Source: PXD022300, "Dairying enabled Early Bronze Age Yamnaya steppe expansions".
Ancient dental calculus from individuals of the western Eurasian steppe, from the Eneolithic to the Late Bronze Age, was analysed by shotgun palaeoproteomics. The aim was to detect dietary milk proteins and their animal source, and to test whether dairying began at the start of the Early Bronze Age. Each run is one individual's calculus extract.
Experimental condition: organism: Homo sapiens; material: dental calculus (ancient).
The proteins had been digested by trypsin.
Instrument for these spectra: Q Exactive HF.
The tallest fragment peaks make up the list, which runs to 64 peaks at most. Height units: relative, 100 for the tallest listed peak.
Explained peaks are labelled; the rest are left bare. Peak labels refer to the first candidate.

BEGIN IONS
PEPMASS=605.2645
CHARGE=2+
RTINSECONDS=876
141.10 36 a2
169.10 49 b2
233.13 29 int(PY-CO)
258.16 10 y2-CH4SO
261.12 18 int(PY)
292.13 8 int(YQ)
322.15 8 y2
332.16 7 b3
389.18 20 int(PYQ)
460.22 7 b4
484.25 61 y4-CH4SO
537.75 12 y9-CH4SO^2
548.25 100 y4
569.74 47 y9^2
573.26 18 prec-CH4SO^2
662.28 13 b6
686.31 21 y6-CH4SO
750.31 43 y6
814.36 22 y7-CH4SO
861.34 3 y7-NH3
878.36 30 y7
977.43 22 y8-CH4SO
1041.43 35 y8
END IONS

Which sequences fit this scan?
APYQSDPEM(+15.99)R
ID confidence: 99%
Other possibilities: none found

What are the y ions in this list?
y2, y4, y6, y7, y8 and y9.

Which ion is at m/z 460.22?
m/z 460.22 is labelled b4, which refers to the first 4 residues (APYQ), charge 1+.